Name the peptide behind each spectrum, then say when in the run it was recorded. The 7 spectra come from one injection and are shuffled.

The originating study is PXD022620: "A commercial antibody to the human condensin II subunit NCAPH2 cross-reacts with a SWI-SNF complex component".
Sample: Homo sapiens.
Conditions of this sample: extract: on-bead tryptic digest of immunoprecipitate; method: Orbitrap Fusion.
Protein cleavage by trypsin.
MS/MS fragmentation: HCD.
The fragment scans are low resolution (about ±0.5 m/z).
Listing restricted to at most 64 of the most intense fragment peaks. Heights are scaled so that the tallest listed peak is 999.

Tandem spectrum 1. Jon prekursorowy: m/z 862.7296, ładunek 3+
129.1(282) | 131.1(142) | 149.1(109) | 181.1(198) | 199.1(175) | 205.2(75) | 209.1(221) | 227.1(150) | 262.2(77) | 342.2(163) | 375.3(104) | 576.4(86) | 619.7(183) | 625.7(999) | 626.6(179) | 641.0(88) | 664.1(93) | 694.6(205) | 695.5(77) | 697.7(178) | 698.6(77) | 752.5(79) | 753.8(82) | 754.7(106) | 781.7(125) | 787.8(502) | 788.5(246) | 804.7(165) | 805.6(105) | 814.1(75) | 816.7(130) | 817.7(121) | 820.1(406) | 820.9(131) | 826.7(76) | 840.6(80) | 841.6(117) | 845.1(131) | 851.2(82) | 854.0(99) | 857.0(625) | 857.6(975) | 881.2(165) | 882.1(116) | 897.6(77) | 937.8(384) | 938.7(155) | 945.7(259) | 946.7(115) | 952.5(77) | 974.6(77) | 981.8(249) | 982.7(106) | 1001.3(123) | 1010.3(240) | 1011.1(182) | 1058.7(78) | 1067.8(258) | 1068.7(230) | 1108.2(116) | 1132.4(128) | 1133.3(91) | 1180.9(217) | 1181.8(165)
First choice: EPPEDEEEEDGREKENVTVLDK (prob. 0.99)
Peak assignments: prec-H2O 3+ (857.0), y20 3+ (787.8), y21 3+ (820.1), y1-H2O (129.1), y16 2+ (945.7), y18 2+ (1067.8), y7 (788.5), y17 2+ (1010.3), b2-H2O (209.1), y20 2+ (1180.9), y12 2+ (694.6), b11-H2O 2+ (619.7), a2 (199.1), y15 2+ (881.2), b2 (227.1), y14 2+ (816.7), y19 2+ (1132.4), y3 (375.3), y18-H2O 2+ (1058.7), y2 (262.2)
RT: 31.5 min

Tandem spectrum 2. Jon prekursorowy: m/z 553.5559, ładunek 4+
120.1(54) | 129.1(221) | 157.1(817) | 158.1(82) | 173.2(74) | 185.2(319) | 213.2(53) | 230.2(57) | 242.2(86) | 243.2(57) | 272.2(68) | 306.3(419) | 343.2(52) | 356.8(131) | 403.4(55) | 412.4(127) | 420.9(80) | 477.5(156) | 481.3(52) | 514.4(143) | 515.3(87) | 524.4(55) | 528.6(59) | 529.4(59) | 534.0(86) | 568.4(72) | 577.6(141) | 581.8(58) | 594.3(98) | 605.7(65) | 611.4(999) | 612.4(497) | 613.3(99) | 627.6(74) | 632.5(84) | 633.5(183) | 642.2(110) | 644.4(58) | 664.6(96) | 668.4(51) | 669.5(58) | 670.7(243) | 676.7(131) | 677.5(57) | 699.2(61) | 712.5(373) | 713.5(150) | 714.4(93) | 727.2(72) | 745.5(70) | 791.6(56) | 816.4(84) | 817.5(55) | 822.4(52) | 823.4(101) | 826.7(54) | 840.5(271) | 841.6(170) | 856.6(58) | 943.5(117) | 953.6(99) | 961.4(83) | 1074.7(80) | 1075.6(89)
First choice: ALETSKADLESLLQTPGGKPR (prob. 0.99)
Peak assignments: y6 (611.4), y1-H2O or a2 (157.1), y6 iso1 (612.4), y6 2+ (306.3), y7 (712.5), b2 (185.2), y8 (840.5), y8 iso1 (841.6), y9 2+ (477.5), y7 iso1 (713.5), y5 (514.4), y11 2+ (577.6), y7 2+ (356.8), y19 3+ (676.7), y12 2+ (642.2), y8-NH3 (823.4), y9 (953.6), y10 2+ (534.0), b8 (816.4), y8 2+ (420.9), y11-H2O 2+ (568.4), y2 (272.2), y15 2+ (791.6), b8 iso1 (817.5)
RT: 48.7 min

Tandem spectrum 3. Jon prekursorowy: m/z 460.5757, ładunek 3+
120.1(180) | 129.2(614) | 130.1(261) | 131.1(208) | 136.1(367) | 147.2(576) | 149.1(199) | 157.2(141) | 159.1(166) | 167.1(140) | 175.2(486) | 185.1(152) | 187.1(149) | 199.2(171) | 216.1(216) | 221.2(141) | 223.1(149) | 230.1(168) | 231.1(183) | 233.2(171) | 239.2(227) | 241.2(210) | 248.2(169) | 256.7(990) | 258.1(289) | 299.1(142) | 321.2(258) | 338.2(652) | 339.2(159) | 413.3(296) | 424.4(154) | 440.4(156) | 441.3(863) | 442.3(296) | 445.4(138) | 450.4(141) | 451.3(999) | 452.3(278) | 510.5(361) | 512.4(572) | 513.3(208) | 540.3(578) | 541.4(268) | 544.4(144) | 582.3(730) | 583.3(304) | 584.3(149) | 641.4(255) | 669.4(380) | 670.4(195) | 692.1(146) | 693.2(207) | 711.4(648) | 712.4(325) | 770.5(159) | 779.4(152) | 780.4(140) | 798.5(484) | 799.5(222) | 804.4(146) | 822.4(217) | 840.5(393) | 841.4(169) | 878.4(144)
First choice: VRQGVEEMLYR (prob. 0.99)
Peak assignments: y3 (451.3), b4 (441.3), y4 (582.3), y2 (338.2), y5 (711.4), b5 (540.3), y1 (175.2), b7 (798.5), y6 (840.5), b6 (669.4), Y immonium (136.1), y5 iso1 (712.4), y4 iso1 (583.3), a4 (413.3), b4 iso1 (442.3), y3 iso1 (452.3), b5 iso1 (541.4), y2-NH3 (321.2), b2-NH3 (239.2), b7 iso1 (799.5), b6 iso1 (670.4), y6 iso1 (841.4), y1-H2O (157.2), b4 2+ (221.2)
RT: 34.9 min

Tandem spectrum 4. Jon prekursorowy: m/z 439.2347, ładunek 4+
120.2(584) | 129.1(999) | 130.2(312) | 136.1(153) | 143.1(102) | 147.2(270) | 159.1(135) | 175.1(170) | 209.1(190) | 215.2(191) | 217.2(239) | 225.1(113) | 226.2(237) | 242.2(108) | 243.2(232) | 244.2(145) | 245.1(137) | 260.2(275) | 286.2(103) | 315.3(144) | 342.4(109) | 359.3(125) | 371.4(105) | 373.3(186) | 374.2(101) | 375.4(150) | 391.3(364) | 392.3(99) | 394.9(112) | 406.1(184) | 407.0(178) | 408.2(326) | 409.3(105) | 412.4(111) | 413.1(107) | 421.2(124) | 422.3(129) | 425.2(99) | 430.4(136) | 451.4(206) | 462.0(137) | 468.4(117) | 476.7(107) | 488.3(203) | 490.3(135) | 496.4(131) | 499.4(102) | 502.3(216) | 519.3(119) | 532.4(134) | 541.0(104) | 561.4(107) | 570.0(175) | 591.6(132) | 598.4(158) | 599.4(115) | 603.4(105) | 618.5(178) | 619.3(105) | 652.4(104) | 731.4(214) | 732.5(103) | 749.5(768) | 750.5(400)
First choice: KMMQPFNKPSGTFIK (prob. 0.99)
Peak assignments: y1-H2O (129.1), y7 (749.5), F immonium (120.2), y7 iso1 (750.5), b3 (391.3), y2 or b2 (260.2), y1 (147.2), y2-NH3 or b2-NH3 (243.2), b4-NH3 (502.3), y11 2+ (618.5), y10 2+ (570.0), y7 2+ (375.4), y4-H2O (490.3), y9 2+ (496.4), b4 (519.3), b2-H2O or y2-H2O (242.2), y6 (652.4), b3 iso1 (392.3)
RT: 35.5 min

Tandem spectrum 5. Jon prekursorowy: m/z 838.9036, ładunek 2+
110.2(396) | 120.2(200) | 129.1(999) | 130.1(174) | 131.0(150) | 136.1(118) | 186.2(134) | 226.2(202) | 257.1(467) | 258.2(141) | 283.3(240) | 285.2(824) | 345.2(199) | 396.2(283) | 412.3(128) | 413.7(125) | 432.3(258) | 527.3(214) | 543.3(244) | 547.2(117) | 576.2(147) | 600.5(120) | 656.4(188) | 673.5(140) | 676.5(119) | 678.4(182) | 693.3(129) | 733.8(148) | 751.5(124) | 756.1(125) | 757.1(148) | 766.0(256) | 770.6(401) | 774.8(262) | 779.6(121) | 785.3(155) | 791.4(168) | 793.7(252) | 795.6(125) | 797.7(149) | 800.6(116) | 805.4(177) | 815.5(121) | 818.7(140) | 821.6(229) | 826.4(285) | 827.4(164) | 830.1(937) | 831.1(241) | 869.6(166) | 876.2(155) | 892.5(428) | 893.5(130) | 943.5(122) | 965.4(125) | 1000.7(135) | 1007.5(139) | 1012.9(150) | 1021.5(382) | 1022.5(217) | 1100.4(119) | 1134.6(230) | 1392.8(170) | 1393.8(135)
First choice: HFEELETIMDREK (prob. 0.99)
Peak assignments: y1-H2O (129.1), prec-H2O 2+ (830.1), b2 (285.2), a2 (257.1), y7 (892.5), y12 2+ (770.6), y8 (1021.5), b3-H2O or y6 2+ (396.2), y3 (432.3), b12 2+ (766.0), b4 (543.3), y9 (1134.6), y8 iso1 (1022.5), F immonium (120.2), b5 (656.4), y5 (678.4), y11 (1392.8), y6 (791.4), b6 (785.3), y11 iso1 (1393.8), y7 iso1 (893.5), y4 (547.2)
RT: 45.5 min

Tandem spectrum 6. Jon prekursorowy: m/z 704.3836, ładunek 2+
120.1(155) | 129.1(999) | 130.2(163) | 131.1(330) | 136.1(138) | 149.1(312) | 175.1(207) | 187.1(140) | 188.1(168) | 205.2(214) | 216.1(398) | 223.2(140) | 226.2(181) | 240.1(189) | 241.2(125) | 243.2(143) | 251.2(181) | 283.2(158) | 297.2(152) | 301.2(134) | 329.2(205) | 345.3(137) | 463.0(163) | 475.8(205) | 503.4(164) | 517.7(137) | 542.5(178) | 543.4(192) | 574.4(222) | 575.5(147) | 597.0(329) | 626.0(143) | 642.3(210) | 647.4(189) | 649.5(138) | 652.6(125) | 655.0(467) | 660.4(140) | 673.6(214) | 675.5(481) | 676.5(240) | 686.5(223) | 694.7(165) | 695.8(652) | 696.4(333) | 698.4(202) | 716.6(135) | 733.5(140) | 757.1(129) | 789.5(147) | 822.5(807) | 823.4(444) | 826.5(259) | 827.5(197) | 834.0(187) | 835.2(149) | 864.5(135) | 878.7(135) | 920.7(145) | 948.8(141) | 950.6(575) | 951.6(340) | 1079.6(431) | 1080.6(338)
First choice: NTLEKFTASIQR (prob. 0.99)
Peak assignments: y7 (822.5), prec-H2O 2+ (695.8), y8 (950.6), y6 (675.5), y7 iso1 (823.4), y9 (1079.6), b2 (216.1), y8 iso1 (951.6), y9 iso1 (1080.6), y10 2+ (597.0), y6 iso1 (676.5), y5 (574.4), y1 (175.1), b3 (329.2), y8 2+ (475.8), y11 2+ (647.4), a2 (188.1), y4 (503.4), F immonium (120.1), b6 (733.5), a3 (301.2)
RT: 39.7 min

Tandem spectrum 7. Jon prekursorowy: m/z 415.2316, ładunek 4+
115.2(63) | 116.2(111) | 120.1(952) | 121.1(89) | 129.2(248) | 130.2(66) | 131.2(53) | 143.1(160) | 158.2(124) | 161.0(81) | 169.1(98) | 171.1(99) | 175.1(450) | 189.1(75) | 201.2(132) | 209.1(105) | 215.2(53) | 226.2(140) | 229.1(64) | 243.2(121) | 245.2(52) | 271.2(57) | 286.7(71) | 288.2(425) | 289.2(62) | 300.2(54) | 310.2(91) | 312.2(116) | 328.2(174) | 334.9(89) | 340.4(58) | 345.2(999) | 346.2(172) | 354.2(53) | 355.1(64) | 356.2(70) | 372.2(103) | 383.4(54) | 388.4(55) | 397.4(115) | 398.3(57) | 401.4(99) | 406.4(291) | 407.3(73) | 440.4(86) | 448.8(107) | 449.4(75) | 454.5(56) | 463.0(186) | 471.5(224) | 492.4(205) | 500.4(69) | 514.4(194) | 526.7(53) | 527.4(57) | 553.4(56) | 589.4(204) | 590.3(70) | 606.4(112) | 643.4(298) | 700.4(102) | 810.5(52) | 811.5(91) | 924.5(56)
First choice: NKEKPVDLQNFGLR (prob. 0.99)
Peak assignments: y3 (345.2), F immonium (120.1), y1 (175.1), y2 (288.2), b7 2+ (406.4), y4 (492.4), y5-NH3 (589.4), b8 2+ (463.0), y3-NH3 (328.2), b2-NH3 (226.2), b2 (243.2), b7-H2O 2+ (397.4), y5 (606.4), b3 (372.2), b7 (811.5), y5-NH3 iso1 (590.3), b4 (500.4), b3-NH3 (355.1), b8 (924.5), b3-H2O (354.2), a2 (215.2)
RT: 37.3 min